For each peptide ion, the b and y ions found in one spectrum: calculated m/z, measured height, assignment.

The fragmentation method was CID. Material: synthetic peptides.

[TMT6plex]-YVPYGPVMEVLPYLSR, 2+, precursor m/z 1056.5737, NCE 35
[
393.23=38 <b1>
488.78=2 <y8²⁺>
492.30=41 <b2>
538.30=1 <y4>
554.30=1 <y9²⁺>
589.35=5 <b3>
635.35=13 <y5>
652.36=3 <y11²⁺>
680.87=9 <y12²⁺>
748.44=9 <y6>
752.42=10 <b4>
809.44=15 <b5>
810.93=5 <y14²⁺>
847.50=12 <y7>
860.46=12 <y15²⁺>
906.49=5 <b6>
976.55=10 <y8>
1005.56=9 <b7>
1107.59=7 <y9>
1136.60=5 <b8>
1206.66=2 <y10>
1265.64=6 <b9>
1303.71=14 <y11>
1360.73=14 <y12>
1364.71=5 <b10>
1477.80=11 <b11>
1523.79=5 <y13>
1620.85=100 <y14>
1719.91=14 <y15>
1938.03=2 <b15>
]

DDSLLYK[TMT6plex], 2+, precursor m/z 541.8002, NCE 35
[
231.06=3 <b2>
318.09=10 <b3>
376.28=100 <y1>
383.26=7 <y4²⁺>
426.77=7 <y5²⁺>
431.18=30 <b4>
484.29=6 <y6²⁺>
652.42=61 <y3>
707.32=52 <b6>
765.51=5 <y4>
852.54=2 <y5>
]

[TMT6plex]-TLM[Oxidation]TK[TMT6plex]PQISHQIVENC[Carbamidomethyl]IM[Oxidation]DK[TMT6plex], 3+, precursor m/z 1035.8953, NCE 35
[
376.28=43 <y1>
638.34=14 <y3>
747.88=29 <y10²⁺>
751.42=14 <y4>
806.47=43 <b10²⁺>
859.92=14 <y12²⁺>
870.50=100 <b11²⁺>
911.45=14 <y5>
927.04=86 <b12²⁺>
976.57=57 <b13²⁺>
980.50=29 <y14²⁺>
1154.54=43 <y7>
1178.13=14 <b16²⁺>
1234.67=29 <b17²⁺>
1253.61=43 <y8>
1258.17=14 <y17²⁺>
1308.19=14 <b18²⁺>
1365.71=86 <b19²⁺>
1366.69=43 <y9>
1474.87=43 <b9>
1494.75=14 <y10>
]

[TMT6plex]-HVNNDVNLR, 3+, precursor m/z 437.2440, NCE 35
[
175.12=6 <y1>
184.12=3 <b1²⁺>
201.63=3 <y3²⁺>
233.65=5 <b2²⁺>
251.16=1 <y4²⁺>
288.20=5 <y2>
290.67=30 <b3²⁺>
308.67=1 <y5²⁺>
347.70=26 <b4²⁺>
365.70=3 <y6²⁺>
367.23=32 <b1>
402.25=43 <y3>
405.21=100 <b5²⁺>
422.72=21 <y7²⁺>
454.74=5 <b6²⁺>
466.30=30 <b2>
472.25=5 <y8²⁺>
501.31=37 <y4>
511.76=4 <b7²⁺>
568.31=4 <b8²⁺>
580.34=6 <b3>
616.34=20 <y5>
730.38=14 <y6>
809.41=3 <b5>
844.43=6 <y7>
]

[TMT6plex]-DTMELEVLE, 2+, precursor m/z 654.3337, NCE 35
[
261.14=45 <y2>
360.21=10 <y3>
489.26=10 <y4>
577.29=7 <b3>
602.34=7 <y5>
706.33=10 <b4>
819.41=14 <b5>
948.45=59 <b6>
1047.52=100 <b7>
1160.61=3 <b8>
]

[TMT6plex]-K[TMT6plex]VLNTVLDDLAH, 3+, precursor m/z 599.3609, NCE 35
[
227.11=3 <y2>
340.20=4 <y3>
343.75=3 <b2²⁺>
400.29=6 <b3²⁺>
455.22=6 <y4>
457.32=4 <b4²⁺>
499.25=2 <y9²⁺>
507.84=9 <b5²⁺>
555.79=9 <y10²⁺>
557.37=13 <b6²⁺>
570.25=4 <y5>
587.43=5 <b1>
613.92=9 <b7²⁺>
671.43=29 <b8²⁺>
683.34=2 <y6>
686.50=1 <b2>
728.94=95 <b9²⁺>
782.40=1 <y7>
785.48=66 <b10²⁺>
821.00=100 <b11²⁺>
]